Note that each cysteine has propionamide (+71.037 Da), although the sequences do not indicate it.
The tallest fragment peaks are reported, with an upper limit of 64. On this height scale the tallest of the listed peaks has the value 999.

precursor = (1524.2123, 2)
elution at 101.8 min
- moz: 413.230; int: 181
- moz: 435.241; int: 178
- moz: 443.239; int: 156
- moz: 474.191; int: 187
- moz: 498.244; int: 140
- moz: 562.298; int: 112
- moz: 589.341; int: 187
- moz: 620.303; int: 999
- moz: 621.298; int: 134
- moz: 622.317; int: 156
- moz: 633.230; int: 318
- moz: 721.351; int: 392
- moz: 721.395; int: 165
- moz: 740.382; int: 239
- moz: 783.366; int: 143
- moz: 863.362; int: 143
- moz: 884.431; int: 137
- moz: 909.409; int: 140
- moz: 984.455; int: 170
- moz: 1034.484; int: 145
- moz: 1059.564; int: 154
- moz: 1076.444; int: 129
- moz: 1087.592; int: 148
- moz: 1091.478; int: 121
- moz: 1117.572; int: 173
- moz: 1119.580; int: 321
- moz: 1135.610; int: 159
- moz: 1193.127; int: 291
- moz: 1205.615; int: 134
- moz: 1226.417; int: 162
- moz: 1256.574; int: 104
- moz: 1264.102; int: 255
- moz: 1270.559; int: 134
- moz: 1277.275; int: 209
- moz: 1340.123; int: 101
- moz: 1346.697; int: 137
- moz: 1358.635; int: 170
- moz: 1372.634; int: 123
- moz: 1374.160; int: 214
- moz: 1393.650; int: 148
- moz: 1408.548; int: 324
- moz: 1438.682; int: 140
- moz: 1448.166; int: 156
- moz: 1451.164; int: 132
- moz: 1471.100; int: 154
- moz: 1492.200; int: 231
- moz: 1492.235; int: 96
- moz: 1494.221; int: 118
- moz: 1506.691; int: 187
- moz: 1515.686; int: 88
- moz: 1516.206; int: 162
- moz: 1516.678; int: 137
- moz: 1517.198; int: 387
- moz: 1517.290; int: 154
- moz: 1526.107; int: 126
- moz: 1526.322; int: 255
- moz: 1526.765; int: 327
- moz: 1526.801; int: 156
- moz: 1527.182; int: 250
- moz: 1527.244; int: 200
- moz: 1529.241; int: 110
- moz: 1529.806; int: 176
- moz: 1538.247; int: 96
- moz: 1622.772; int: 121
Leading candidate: GVFHGIENFINEASYM(+15.99)SILGMTPGFGDK
ID confidence: very likely, 90%
Modified residues: oxidation on M16
Error: -3.4 ppm
Bonds covered: 7 of 27
Order not fixed by the main ion series: G1-F3, H4-G5, I6-L19, G20-M21, P23-G26
Ions assigned: 620.303 is y6+, 721.351 is y7+, 909.409 is y9+, 1372.634 is y25++, 498.244 is b5+, 1393.650 is b26++, 1451.164 is b27++, 1117.572 is y11-H2O+, 984.455 is b9-NH3+

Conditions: The specimen is from Homo sapiens. The peptides result from digestion with trypsin. Acquisition was done on timsTOF Pro.